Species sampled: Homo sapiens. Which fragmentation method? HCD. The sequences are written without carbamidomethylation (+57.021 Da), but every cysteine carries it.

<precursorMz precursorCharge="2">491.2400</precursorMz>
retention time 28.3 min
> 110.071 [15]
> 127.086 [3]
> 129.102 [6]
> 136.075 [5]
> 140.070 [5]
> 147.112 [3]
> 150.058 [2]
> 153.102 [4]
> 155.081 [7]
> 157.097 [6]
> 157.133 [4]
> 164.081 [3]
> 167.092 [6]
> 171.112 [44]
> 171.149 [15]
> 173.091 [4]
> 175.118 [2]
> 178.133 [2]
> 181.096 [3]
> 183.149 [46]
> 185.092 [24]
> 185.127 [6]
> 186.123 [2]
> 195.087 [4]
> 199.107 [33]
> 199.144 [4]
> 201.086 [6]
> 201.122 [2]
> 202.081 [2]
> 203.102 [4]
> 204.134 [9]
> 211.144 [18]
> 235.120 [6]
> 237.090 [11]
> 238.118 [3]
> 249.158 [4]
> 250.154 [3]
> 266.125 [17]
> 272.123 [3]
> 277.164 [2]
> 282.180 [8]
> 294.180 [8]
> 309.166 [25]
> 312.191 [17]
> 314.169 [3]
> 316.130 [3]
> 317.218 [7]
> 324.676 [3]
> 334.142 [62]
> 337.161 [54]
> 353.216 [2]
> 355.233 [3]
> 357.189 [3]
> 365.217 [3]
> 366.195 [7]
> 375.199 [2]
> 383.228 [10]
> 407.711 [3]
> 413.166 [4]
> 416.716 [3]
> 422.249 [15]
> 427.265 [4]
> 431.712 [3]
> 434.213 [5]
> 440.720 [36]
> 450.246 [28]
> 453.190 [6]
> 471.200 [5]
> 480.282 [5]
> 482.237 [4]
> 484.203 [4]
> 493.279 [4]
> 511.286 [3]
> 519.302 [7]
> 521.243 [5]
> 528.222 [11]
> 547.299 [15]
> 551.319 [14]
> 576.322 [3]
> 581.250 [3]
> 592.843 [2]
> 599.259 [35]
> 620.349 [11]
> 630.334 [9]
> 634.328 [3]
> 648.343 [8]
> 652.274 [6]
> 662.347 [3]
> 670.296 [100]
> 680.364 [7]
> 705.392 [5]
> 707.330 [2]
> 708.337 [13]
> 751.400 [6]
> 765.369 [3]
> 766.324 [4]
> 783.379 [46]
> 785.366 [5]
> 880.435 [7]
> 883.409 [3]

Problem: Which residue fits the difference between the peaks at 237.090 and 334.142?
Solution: The separation is 97.052, consistent with proline (P) at residue mass 97.053.

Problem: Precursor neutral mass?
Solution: A neutral mass of 980.465 Da follows from (m/z − 1.00728) × 2.

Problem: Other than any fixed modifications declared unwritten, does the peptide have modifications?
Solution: Negative.

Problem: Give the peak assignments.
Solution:
150.058	y1 +M
237.090	y2 +S
334.142	y3 +P
471.200	y4 +H
528.222	y5 +G
599.259	y6 +A
670.296	y7 +A
783.379	y8 +I
880.435	y9 +P
440.720	y9^2+
199.107	b2 +TP
312.191	b3 +I
383.228	b4 +A
511.286	b6 +AG
648.343	b7 +H
324.676	b7^2+
416.716	b9^2+ +PS
316.130	y3-H2O
453.190	y4-H2O
581.250	y6-H2O
765.369	y8-H2O
431.712	y9-H2O^2+
181.096	b2-H2O
294.180	b3-H2O
365.217	b4-H2O
493.279	b6-H2O
630.334	b7-H2O
407.711	b9-H2O^2+
171.112	a2
355.233	a4
620.349	a7
482.237	p-H2O^2+
157.097	PS-CO internal
157.133	IA-CO internal
167.092	GH-CO internal
183.149	PI-CO internal
185.092	PS internal
185.127	IA internal
195.087	GH internal
211.144	PI internal
235.120	HP internal
266.125	AGH internal
282.180	PIA internal
337.161	AAGH internal
353.216	PIAA internal
547.299	PIAAGH internal
110.071	Imm-H

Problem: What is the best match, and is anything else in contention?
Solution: TPIAAGHPSM, probability 0.90

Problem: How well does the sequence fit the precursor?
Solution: The theoretical value, m/z 491.2448, yields a relative error of -9.7 ppm.

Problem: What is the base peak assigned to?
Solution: It is y7 at m/z 670.296: the last 7 residues (AAGHPSM), charge 1+.

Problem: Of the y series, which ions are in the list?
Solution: y1, y2, y3, y4, y5, y6, y7, y8 and y9.